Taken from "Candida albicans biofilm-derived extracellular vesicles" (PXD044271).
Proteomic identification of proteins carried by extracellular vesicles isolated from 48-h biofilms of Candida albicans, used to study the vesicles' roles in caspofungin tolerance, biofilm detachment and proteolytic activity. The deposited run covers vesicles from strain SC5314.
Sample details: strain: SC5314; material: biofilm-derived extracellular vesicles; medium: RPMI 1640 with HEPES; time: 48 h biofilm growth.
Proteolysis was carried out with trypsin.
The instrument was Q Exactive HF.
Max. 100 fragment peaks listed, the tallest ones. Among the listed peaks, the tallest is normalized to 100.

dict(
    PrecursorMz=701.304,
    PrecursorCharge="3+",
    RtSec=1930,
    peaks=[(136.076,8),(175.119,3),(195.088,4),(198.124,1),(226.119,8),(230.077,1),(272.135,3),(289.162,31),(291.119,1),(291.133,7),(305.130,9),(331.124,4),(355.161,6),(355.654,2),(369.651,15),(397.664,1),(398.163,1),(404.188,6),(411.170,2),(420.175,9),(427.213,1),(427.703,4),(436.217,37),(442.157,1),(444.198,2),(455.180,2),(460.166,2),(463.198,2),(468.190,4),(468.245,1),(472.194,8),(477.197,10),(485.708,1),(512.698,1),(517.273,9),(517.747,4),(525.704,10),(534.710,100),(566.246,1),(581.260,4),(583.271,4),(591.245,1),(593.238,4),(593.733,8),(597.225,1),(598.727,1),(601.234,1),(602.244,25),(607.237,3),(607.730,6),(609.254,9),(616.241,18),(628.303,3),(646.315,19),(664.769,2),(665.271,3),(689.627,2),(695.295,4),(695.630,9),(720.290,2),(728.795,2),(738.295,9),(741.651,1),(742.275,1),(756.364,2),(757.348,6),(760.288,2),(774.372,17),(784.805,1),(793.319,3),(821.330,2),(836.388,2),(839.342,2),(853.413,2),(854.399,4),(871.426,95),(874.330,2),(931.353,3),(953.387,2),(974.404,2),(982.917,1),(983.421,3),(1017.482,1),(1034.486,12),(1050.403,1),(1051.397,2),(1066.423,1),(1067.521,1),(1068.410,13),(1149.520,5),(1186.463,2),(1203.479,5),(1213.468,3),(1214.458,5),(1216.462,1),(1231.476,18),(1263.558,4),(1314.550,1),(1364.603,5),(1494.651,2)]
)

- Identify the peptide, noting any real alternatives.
  HGNYHETNDYPQEIDNR (99%)

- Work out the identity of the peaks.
  534.710 b_9++; 871.426 y_7; 436.217 y_7++; 289.162 y_2; 646.315 y_5; 616.241 b_10++; 1231.476 b_10; 774.372 y_6; 369.651 b_6++; 1068.410 b_9; 1034.486 y_8; 525.704 b_9-H2O++; 477.197 b_8++; 420.175 b_7++; 305.130 b_5++; 517.273 y_4; 609.254 b_5; 695.630 parent-NH3+++; 738.295 b_6; 136.076 immonium Y; 226.119 int. PQ; 472.194 b_4; 404.188 y_3; 757.348 y_6-NH3; 607.730 b_10-NH3++; 355.161 int. PQE; 1203.479 a_10; 1214.458 b_10-NH3; 1149.520 y_9; 1364.603 y_11; 583.271 int. PQEID; 427.703 y_7-NH3++; 695.295 parent-H2O+++; 195.088 b_2; 331.124 int. TND; 854.399 y_7-NH3; 1263.558 y_10; 517.747 y_8++; 468.190 b_8-H2O++; 581.260 a_5; 607.237 b_10-H2O++; 272.135 y_2-NH3; 175.119 y_1; 793.319 b_13++; 1213.468 b_10-H2O; 628.303 y_5-H2O; 665.271 b_11++ iso1; 411.170 b_7-H2O++; 728.795 b_12++; 444.198 a_4; 839.342 b_7; 953.387 b_8; 756.364 y_6-H2O; 853.413 y_7-H2O; 821.330 b_7-H2O; 460.166 int. ETND; 720.290 b_6-H2O; 974.404 y_16-NH3++; 664.769 b_11++; 784.805 b_13-NH3++; 982.917 y_16++; 230.077 int. ND; 1050.403 b_9-H2O; 427.213 y_7-H2O++; 198.124 int. PQ-CO; 591.245 b_5-H2O; 291.119 b_3-H2O; 468.245 int. PQEI

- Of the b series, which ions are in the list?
  b2, b4, b5, b6, b7, b8, b9, b10, b11, b12 and b13.